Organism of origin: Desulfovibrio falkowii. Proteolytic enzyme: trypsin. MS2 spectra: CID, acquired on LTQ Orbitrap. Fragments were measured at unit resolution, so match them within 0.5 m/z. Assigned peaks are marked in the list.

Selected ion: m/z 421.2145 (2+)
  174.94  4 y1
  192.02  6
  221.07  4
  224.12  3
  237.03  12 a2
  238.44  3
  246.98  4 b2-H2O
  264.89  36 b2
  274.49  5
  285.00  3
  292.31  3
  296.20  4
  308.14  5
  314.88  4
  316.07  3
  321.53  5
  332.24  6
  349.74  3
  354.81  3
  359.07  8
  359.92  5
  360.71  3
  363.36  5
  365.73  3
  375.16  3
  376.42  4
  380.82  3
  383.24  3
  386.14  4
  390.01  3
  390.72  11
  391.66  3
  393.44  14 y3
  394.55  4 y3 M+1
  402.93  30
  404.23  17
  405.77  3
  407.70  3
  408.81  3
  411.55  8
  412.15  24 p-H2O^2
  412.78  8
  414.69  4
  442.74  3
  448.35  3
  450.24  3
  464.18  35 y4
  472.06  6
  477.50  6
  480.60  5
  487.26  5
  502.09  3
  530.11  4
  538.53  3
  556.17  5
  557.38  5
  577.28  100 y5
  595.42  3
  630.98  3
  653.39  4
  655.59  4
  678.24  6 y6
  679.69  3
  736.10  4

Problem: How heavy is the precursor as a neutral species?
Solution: Using (m/z − 1.00728) × 2, the mass is 840.414 Da.

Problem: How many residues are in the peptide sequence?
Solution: Its length is 7 residues.

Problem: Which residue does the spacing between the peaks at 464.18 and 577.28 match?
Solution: That is a gap of 113.10, so it matches leucine or isoleucine (L/I) (residue mass 113.08).

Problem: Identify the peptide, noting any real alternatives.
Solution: YTIAM[+15.9949]AR (very strong, 99%)

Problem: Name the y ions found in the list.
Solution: y1, y3, y4, y5 and y6.

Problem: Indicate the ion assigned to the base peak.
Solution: The ion observed at m/z 577.28 is y5. It represents the last 5 residues (IAMAR), charge 1+.

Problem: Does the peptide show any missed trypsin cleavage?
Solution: Count: 0.

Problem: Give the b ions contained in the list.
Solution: b2.